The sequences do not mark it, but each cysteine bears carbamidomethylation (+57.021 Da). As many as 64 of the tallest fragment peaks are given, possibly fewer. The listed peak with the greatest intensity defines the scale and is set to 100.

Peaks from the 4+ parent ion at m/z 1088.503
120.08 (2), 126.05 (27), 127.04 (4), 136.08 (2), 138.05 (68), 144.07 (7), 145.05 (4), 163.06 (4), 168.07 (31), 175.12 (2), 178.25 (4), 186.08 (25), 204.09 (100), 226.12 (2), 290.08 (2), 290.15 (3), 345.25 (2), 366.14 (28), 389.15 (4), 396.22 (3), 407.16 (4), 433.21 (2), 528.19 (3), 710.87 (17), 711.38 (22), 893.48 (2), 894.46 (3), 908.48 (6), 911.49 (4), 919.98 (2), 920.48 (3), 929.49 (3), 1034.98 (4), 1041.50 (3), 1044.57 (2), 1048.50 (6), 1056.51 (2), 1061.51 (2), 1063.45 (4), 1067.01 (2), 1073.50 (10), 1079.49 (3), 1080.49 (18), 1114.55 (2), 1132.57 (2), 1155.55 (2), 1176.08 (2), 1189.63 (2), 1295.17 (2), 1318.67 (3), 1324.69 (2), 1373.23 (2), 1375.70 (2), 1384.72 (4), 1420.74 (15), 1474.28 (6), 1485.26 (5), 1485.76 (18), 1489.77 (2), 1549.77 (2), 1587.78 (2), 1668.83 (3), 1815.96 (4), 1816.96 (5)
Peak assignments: nothing assigned
Candidate sequences: none found

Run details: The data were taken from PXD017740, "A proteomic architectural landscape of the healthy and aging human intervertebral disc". Sampled organism(s): Homo sapiens. Experimental condition: material: intervertebral disc; extract: 4M guanidine hydrochloride extract, tryptic peptides; fraction: high pH reversed-phase fraction 2. Protease for the digest: trypsin. Instrument: Orbitrap Fusion Lumos; fragmentation: HCD.